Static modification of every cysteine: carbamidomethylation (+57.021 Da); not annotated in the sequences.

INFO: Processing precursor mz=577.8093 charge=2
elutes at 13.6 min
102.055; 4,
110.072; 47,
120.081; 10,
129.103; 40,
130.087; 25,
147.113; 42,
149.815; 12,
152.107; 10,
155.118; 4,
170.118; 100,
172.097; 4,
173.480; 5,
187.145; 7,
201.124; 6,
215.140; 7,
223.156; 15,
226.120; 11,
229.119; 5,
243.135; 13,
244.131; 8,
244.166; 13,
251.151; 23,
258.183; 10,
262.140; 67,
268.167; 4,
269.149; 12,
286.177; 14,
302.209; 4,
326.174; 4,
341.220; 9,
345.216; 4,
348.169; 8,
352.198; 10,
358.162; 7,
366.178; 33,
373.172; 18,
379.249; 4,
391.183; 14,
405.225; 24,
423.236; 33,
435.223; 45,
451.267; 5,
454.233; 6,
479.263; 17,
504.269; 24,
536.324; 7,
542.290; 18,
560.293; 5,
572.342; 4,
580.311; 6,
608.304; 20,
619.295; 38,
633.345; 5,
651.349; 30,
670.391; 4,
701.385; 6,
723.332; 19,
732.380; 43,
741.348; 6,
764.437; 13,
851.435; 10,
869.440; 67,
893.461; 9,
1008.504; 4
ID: AK[hydroxyisobutyryl]HLDIEDK [0.90]
Modified residues: hydroxyisobutyrylation on K2
Theoretical neutral mass: 1153.5979 Da
Mass error: +5.3 ppm
Intensity explained: 73%
Species: Mus musculus
Neutral mass: 1153.604 Da
Residues whose order the peaks leave open: none
Interpreted peaks: {"262.140": "y2+", "869.440": "y7+", "110.072": "immonium H", "435.223": "y7++", "732.380": "y6+", "147.113": "y1+", "129.103": "y1-H2O+", "619.295": "y5+", "366.178": "int(HLD)", "423.236": "b3+", "651.349": "b5+", "130.087": "y1-NH3+", "504.269": "y4+", "405.225": "b3-H2O+", "251.151": "int(HL)", "373.172": "y3-H2O+", "542.290": "y8++", "479.263": "int(HLDI)", "223.156": "int(HL-CO)", "286.177": "b2+", "391.183": "y3+", "243.135": "int(IE)", "764.437": "b6+", "269.149": "b2-NH3+", "258.183": "a2+", "851.435": "y7-H2O+", "352.198": "int(K[hydroxyisobutyryl]H)", "244.131": "y2-H2O+", "215.140": "int(IE-CO)", "358.162": "int(DIE)", "536.324": "b4+", "580.311": "int(K[hydroxyisobutyryl]HLD)", "201.124": "int(LD-CO)", "229.119": "int(LD)", "326.174": "b5++", "1008.504": "b8+", "268.167": "b2-H2O+", "102.055": "immonium E"}

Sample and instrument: Sample origin: Mus musculus. The proteins had been digested by trypsin. For these measurements the instrument was Q Exactive Plus and fragmentation was done by HCD.